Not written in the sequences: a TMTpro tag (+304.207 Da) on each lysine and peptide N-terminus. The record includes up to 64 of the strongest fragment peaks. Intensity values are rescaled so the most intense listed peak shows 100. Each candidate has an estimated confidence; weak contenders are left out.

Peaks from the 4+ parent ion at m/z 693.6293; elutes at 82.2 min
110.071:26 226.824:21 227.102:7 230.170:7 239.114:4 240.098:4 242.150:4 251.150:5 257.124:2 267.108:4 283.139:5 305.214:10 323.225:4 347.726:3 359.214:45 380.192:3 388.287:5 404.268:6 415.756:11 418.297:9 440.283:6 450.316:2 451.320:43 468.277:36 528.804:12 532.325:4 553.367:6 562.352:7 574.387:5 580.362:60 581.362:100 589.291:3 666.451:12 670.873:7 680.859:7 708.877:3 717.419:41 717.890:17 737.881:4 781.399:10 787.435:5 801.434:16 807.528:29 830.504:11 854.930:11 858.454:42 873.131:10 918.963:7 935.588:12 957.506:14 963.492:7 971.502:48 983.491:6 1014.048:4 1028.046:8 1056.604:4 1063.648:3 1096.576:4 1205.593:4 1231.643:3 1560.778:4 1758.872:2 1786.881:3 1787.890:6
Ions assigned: nothing assigned
What it could be: none found
Precursor neutral mass: 2770.488 Da

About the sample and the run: The protease here was trypsin. Analysis was carried out on Orbitrap Fusion Lumos.